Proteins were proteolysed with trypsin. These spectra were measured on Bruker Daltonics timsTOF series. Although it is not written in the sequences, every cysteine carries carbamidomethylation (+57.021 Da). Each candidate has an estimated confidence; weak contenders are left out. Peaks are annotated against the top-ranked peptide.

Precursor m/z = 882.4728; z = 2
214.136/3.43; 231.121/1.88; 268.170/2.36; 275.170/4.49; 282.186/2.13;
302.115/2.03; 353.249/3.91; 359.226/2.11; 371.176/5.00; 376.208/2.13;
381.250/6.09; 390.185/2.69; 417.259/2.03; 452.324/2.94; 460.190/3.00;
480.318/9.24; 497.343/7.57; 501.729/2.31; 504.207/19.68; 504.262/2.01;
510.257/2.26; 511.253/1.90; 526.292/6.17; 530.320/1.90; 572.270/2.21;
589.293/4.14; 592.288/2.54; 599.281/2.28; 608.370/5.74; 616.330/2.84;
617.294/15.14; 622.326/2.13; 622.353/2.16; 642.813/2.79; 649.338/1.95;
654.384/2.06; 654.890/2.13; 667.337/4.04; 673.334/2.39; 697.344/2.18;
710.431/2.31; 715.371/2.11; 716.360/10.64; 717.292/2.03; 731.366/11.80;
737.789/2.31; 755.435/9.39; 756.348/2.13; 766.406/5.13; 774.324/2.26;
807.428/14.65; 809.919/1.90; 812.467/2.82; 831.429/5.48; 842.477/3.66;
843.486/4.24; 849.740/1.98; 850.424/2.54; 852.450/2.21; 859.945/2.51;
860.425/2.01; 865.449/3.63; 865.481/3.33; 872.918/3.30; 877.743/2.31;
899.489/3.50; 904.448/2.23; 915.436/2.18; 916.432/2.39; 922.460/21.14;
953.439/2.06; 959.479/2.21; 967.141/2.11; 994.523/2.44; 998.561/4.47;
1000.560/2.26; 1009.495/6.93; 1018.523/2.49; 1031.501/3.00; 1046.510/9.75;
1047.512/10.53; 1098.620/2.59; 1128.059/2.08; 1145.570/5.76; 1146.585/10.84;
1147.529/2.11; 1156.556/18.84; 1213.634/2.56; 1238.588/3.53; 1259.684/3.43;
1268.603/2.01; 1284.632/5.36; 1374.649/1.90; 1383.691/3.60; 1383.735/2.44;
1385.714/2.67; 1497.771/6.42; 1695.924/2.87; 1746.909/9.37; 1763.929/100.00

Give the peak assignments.
m/z 275.170: y3
m/z 622.353: y6
m/z 807.428: y9
m/z 922.460: y10
m/z 1009.495: y11
m/z 1156.556: y12
m/z 1284.632: y13
m/z 642.813: y13^2
m/z 1383.691: y14
m/z 381.250: b4
m/z 480.318: b5
m/z 608.370: b6
m/z 755.435: b7
m/z 842.477: b8
m/z 904.448: y10-H2O
m/z 452.324: a5
m/z 1763.929: parent

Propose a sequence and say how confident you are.
APVIVQFSN[+0.9840]GGASFIAGK 99%

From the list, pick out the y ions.
y3, y6, y9, y10, y11, y12, y13 and y14.